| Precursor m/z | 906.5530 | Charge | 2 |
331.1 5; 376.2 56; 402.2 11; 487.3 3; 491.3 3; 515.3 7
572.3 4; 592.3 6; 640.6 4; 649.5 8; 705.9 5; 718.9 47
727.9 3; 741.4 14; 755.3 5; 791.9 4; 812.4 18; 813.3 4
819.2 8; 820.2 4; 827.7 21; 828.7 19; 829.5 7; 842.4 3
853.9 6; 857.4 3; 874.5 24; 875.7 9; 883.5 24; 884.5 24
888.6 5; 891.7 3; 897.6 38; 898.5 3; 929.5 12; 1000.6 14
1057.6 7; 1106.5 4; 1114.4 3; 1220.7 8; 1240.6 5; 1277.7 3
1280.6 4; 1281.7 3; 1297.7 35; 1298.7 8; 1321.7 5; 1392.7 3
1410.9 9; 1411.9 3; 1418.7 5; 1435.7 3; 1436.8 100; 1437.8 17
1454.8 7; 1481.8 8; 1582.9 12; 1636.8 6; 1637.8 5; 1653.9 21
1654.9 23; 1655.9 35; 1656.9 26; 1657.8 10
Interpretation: (+229.16)-TAIGK(+229.16)AGYTDK(+229.16) (0.99)
Mods: a TMT 6/10/11-plex tag on the N-terminus, a TMT 6/10/11-plex tag on K5 and a TMT 6/10/11-plex tag on K11 | Molecular formula: C73[13C]12H141N16[15N]3O23 | Calculated monoisotopic mass: 1811.0761 Da | Mass error: +8.4 ppm | Intensity explained: 62% | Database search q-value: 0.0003 | Order not fixed by the main ion series: none
Marked peaks:
* 331.1 = b1
* 376.2 = y1
* 402.2 = b2
* 487.3 = a3
* 491.3 = y2
* 515.3 = b3
* 572.3 = b4
* 592.3 = y3
* 649.5 = y8++
* 705.9 = y9++
* 718.9 = b10++
* 741.4 = y10++
* 755.3 = y4
* 812.4 = y5
* 813.3 = y5 isotope
* 883.5 = y6
* 897.6 = prec-H2O++
* 929.5 = b5
* 1000.6 = b6
* 1057.6 = b7
* 1220.7 = b8
* 1240.6 = y7
* 1280.6 = y8-NH3
* 1281.7 = y8-NH3 isotope
* 1297.7 = y8
* 1298.7 = y8 isotope
* 1321.7 = b9
* 1410.9 = y9
* 1411.9 = y9 isotope
* 1418.7 = b10-H2O
* 1436.8 = b10
* 1437.8 = b10 isotope
* 1481.8 = y10

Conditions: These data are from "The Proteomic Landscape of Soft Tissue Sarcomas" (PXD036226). Sample from Homo sapiens. Experimental condition: material: formalin-fixed paraffin-embedded tumour tissue; clinical group: soft tissue sarcoma; mixed: 10 sarcoma patient samples plus pooled reference; fraction: high-pH fraction 04. Digestion was done with trypsin. Fragmentation was carried out by CID, with Orbitrap Fusion Lumos as the instrument. Expect fragment mass errors of up to 0.5 m/z.